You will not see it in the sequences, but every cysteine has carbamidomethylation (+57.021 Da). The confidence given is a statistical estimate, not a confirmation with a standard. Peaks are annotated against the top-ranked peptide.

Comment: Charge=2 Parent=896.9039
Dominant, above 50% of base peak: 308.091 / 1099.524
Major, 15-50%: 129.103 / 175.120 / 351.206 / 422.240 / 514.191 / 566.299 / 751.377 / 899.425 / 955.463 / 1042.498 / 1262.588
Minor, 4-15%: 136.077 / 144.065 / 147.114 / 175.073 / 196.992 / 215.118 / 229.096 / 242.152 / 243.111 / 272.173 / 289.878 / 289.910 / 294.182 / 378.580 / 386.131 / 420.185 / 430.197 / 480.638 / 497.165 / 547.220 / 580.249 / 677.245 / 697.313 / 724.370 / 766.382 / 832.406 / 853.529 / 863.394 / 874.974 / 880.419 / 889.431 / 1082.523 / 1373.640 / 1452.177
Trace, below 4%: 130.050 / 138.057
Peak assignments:
147.11 y1 +K
294.18 y2 +F
351.21 y3 +G
422.24 y4 +A
566.30 y6 +GS
751.38 y8 +GQ
955.46 y10 +GF
1042.50 y11 +S
1099.52 y12 +G
1262.59 y13 +Y
175.07 b2 +SS
129.10 y1-H2O
1373.64 y14-NH3
386.13 b4-NH3
514.19 b5-NH3
677.25 b6-NH3
229.10 internal NN
243.11 internal NQ
136.08 Imm-Y
Best candidate: SSNNQYGSGFGQGSAGFK [0.99]
Modified residues: none; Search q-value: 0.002; Organism: Ixodes scapularis

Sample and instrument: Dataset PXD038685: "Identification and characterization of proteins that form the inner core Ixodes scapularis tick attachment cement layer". The study's record names Ixodes scapularis and Oryctolagus cuniculus. Conditions of this sample: extract: urea protein extract, trypsin digest. Digested with trypsin. The experiment used Q Exactive HF as its mass spectrometer.